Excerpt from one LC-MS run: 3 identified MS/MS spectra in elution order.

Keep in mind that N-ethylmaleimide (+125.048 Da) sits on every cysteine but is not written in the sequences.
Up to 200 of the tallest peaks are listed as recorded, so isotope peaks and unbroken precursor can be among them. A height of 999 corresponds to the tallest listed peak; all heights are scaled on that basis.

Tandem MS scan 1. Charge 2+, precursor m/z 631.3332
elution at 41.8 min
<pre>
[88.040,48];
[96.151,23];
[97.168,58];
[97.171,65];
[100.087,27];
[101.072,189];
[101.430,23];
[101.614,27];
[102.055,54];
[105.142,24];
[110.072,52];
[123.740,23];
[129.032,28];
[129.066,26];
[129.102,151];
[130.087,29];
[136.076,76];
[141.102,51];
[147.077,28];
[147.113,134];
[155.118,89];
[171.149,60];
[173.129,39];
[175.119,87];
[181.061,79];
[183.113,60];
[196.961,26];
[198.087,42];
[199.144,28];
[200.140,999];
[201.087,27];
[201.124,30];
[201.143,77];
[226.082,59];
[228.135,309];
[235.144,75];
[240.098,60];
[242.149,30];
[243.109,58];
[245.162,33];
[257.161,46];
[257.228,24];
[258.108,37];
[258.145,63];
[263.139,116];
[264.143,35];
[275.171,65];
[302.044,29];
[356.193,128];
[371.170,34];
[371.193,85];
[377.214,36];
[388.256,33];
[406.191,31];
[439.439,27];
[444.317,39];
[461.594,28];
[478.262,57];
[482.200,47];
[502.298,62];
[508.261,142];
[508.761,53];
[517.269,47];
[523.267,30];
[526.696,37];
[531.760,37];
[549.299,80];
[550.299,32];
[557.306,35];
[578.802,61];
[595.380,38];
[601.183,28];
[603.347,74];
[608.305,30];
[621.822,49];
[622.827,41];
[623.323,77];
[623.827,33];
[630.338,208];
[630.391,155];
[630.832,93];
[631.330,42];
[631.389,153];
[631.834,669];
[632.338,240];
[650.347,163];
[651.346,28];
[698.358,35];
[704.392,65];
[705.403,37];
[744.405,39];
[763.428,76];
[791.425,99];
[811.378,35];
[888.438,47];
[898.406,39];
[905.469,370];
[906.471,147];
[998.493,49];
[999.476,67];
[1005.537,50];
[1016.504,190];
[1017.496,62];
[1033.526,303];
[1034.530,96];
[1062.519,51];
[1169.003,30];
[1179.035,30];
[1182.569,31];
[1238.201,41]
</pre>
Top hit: NIQNSTTNIQK selected as M+1 (0.99)
Modified residues: none | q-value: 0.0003 | Precursor neutral mass: 1260.652 Da (M+1 peak) | Stretches of unproven order: N1-I2
Fragment assignments: 101.072 = imm Q, 129.102 = y1-18, 130.087 = y1-17, 147.113 = y1, 200.140 = a2, 201.143 = a2 iso1, 228.135 = b2, 242.149 = IQ internal, 243.109 = QN internal, 257.161 = y2-18, 258.145 = y2-17, 275.171 = y2, 356.193 = b3, 388.256 = y3, 502.298 = y4, 508.261 = y9-18(2+), 508.761 = y9-18(2+) iso1, 517.269 = y9(2+), 603.347 = y5, 621.822 = precursor-18(2+), 630.832 = precursor(2+), 631.330 = precursor(2+) iso1, 704.392 = y6, 791.425 = y7, 888.438 = y8-17, 905.469 = y8, 906.471 = y8 iso1, 1016.504 = y9-17, 1033.526 = y9, 1034.530 = y9 iso1

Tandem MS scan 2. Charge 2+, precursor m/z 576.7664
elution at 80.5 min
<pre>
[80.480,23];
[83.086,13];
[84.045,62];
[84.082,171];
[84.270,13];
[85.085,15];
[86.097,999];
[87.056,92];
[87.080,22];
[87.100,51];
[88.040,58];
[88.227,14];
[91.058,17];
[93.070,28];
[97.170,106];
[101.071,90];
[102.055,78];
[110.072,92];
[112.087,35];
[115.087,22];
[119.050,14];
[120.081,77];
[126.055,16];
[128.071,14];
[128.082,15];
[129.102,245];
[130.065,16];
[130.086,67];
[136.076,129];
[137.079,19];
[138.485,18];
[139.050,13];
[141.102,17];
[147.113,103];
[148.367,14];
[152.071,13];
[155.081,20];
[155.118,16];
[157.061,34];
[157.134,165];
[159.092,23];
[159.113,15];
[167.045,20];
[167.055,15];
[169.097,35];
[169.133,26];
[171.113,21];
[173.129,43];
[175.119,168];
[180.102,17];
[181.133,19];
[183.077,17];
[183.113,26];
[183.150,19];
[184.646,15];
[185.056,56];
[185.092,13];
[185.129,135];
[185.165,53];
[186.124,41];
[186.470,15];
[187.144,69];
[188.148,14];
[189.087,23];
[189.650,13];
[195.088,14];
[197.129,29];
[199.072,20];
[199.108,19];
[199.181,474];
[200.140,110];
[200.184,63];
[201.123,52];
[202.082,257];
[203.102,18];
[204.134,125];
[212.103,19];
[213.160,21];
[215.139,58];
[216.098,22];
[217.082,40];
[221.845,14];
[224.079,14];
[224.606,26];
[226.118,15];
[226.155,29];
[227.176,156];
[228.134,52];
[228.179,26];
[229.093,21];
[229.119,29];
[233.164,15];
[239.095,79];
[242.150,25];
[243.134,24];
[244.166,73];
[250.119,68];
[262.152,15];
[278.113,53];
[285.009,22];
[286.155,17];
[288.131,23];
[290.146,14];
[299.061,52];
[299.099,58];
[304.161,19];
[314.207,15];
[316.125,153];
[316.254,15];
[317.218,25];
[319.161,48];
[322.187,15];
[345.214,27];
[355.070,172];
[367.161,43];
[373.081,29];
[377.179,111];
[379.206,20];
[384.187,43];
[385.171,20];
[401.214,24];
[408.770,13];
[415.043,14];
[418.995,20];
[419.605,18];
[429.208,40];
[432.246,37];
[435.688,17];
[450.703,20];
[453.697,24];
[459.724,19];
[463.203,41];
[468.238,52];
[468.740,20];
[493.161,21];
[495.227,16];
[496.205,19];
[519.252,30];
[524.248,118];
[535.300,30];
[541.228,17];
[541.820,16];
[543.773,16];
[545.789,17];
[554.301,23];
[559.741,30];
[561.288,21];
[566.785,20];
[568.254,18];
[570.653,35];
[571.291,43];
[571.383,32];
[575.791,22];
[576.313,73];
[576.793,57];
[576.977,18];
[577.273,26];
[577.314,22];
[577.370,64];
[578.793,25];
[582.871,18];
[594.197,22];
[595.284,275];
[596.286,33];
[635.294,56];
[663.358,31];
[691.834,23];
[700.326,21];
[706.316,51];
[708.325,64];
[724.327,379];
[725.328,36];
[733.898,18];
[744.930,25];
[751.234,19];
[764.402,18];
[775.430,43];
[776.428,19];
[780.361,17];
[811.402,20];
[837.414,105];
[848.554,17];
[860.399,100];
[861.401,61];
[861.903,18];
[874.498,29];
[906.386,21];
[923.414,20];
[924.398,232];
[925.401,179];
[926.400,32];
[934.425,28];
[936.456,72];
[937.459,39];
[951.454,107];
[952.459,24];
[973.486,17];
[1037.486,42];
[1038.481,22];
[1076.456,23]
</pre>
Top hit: SNNLQ[Deamidated]AFSDR (0.99)
Modified residues: deamidation on Q5 | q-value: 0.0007 | Precursor neutral mass: 1151.518 Da | Stretches of unproven order: S1-N2
Fragment assignments: 86.097 = imm L/I, 87.056 = imm N, 87.100 = imm L/I iso1, 88.040 = imm D, 112.087 = imm R-17, 120.081 = imm F, 175.119 = y1, 185.056 = b2-17, 202.082 = b2, 288.131 = a3, 290.146 = y2, 299.099 = b3-17, 316.125 = b3, 377.179 = y3, 401.214 = a4, 429.208 = b4, 524.248 = y4, 541.228 = b5-17, 568.254 = precursor-17(2+), 595.284 = y5, 596.286 = y5 iso1, 706.316 = y6-18, 724.327 = y6, 725.328 = y6 iso1, 837.414 = y7, 934.425 = y8-17, 951.454 = y8, 952.459 = y8 iso1

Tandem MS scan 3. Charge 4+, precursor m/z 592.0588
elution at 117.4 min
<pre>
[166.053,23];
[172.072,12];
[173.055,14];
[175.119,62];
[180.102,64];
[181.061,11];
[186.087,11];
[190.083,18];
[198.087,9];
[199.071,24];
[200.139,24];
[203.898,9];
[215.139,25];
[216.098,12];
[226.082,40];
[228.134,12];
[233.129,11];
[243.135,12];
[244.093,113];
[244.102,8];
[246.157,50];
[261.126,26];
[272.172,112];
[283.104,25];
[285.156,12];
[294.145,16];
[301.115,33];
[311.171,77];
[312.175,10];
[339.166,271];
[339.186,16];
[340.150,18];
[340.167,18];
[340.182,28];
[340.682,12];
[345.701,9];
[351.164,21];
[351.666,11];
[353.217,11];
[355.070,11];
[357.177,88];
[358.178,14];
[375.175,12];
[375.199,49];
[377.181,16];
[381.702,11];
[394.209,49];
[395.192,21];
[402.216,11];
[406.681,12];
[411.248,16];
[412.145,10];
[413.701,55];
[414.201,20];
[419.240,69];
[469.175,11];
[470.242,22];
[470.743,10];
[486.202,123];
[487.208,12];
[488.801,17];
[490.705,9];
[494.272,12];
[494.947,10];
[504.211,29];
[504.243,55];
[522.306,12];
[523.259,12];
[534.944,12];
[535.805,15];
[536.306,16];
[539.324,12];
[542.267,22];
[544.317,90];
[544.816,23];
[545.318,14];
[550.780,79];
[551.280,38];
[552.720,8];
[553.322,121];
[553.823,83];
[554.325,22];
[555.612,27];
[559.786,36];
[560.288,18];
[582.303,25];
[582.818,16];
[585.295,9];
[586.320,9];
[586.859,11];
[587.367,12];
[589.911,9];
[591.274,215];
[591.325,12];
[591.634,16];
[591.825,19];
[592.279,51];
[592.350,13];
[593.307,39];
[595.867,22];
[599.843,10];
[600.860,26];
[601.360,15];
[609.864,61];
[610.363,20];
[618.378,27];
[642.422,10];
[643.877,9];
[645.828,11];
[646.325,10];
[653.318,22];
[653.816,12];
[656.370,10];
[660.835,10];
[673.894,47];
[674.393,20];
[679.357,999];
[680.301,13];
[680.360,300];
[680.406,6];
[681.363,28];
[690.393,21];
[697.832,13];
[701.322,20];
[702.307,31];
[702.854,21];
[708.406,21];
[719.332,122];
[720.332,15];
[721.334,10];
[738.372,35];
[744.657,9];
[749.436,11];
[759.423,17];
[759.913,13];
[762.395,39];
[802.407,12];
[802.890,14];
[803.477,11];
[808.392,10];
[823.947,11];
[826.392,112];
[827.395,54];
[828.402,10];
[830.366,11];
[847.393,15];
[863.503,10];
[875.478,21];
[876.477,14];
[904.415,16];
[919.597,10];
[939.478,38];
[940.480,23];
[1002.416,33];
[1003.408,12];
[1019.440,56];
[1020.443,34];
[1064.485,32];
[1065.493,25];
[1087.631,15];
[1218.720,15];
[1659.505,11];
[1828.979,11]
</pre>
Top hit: ELKVTHLLGNIQN[Deamidated]GQQSEEAR (0.98)
Modified residues: deamidation on N13 | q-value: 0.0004 | Precursor neutral mass: 2364.206 Da | Stretches of unproven order: E1-L2, K3-H6, L8-N10, Q16-S17
Fragment assignments: 175.119 = y1, 215.139 = a2, 243.135 = b2, 246.157 = y2, 285.156 = LGN internal, 301.115 = QN[Deamidated]G internal, 345.701 = b6-18(2+), 351.164 = y6-18(2+), 351.666 = y6-18(2+) iso1, 353.217 = b3-18, 357.177 = IQN[Deamidated] internal, 358.178 = IQN[Deamidated] internal iso1, 375.199 = y3, 411.248 = b7(2+), 414.201 = IQN[Deamidated]G internal, 504.243 = y4, 544.317 = b10-18(2+), 544.816 = b10-18(2+) iso1, 545.318 = b10-18(2+) iso2, 553.322 = b10(2+), 553.823 = b10(2+) iso1, 554.325 = b10(2+) iso2, 600.860 = b11-18(2+), 601.360 = b11-18(2+) iso1, 609.864 = b11(2+), 610.363 = b11(2+) iso1, 673.894 = b12(2+), 674.393 = b12(2+) iso1, 680.406 = a6, 690.393 = b6-18, 701.322 = y6-18, 702.307 = y6-17, 708.406 = b6, 719.332 = y6, 720.332 = y6 iso1, 721.334 = y6 iso2, 759.913 = b14(2+), 803.477 = b7-18, 823.947 = b15(2+), 830.366 = y7-17, 847.393 = y7, 904.415 = y8, 1002.416 = y9-17, 1019.440 = y9, 1020.443 = y9 iso1, 1087.631 = b10-18, 1218.720 = b11

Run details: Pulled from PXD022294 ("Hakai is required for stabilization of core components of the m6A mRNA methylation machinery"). Sample: Drosophila melanogaster. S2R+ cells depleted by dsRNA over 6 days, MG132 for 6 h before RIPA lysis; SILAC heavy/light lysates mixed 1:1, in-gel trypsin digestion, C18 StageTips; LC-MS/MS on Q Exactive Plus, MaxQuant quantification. The sample: strain: S2R+; material: cells; genotype: control knockdown (lacZ dsRNA). Proteolysis was carried out with trypsin. The measurements used Q Exactive Plus as the mass spectrometer and HCD for fragmentation.